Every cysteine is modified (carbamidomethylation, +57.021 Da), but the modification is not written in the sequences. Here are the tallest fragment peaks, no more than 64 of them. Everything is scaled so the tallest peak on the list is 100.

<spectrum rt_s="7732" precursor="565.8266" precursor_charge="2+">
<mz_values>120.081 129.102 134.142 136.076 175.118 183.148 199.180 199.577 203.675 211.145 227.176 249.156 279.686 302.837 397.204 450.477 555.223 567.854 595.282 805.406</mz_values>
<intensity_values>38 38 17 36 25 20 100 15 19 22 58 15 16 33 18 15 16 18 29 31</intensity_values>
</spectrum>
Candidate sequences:
1) LLVPLGEFDK (good)
Formula: C54H87N11O15; Precursor mass error: +0.3 ppm; Bond coverage: 3 of 9; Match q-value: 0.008; Species: Proteus mirabilis; Precursor neutral mass: 1129.639 Da; Order taken from the database: P4-L5, G6-K10
Peak annotations: imm F at 120.081 | y1-H2O at 129.102 | int(PL-CO) at 183.148 | a2 at 199.180 | int(PL) at 211.145 | b2 at 227.176 | y5 at 595.282 | y7 at 805.406

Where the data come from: The study's record names Candida albicans and Proteus mirabilis HI4320. Conditions of this sample: strain: HI4320; medium: KBM cell culture medium; treatment: none (unconditioned medium); time: 5 h. The digest was prepared with trypsin. Analysis was carried out on Q Exactive HF.